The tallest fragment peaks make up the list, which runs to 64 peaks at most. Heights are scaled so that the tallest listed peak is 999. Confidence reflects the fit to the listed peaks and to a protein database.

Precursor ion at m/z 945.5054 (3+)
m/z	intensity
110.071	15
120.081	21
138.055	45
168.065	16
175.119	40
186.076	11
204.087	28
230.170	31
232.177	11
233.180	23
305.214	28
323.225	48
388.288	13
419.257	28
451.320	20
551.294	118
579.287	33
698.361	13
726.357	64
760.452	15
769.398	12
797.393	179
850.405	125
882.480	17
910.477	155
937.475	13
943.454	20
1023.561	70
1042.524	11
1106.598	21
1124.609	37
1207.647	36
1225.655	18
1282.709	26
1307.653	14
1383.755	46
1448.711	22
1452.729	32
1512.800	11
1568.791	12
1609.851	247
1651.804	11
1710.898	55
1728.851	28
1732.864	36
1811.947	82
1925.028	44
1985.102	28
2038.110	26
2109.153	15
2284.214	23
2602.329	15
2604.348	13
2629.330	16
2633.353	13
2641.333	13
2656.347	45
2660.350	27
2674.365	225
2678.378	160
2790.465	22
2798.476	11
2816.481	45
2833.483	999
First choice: [TMTpro]-NC[Carbamidomethyl]FALLTTPETK[TMTpro]PSDTQFR, 99%
Chemical formula: C113[13C]14H202N28[15N]4O38S
Precursor error: +0.5 ppm
Bond coverage: 14 of 18
Observed mass: 2833.494 Da
Order taken from the database: P13-D15, T16-F18
Identified fragments: y11 (1609.85) | b4 (797.39) | b5 (910.48) | y7 (850.41) | y4 (551.29) | y13 (1811.95) | b6 (1023.56) | b3 (726.36) | y12 (1710.90) | y9 (1383.76) | y14 (1925.03) | y1 (175.12) | b7 (1124.61) | b8-H2O (1207.65) | b2 (579.29) | b1 (419.26) | b12 (1985.10) | cleaved tag (305.21) | y8 (1282.71) | y15 (2038.11) | b15 (2284.21) | F immonium (120.08) | b7-H2O (1106.60) | b8 (1225.66) | a5 (882.48) | internal PETK[TMTpro] (760.45) | y16 (2109.15) | a3 (698.36) | a4 (769.40) | y10 (1512.80)

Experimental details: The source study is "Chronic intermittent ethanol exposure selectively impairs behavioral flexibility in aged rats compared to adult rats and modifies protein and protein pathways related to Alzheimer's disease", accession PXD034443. Source species: Rattus norvegicus. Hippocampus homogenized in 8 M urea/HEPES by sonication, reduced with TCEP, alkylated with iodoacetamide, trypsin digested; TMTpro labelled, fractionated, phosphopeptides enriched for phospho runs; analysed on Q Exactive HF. Conditions of this sample: material: hippocampus; time: aged (70 weeks old at start); tmt mix: ethanol gavage and water gavage rats; fraction: 11. Enzyme: trypsin. Data were collected on Q Exactive HF.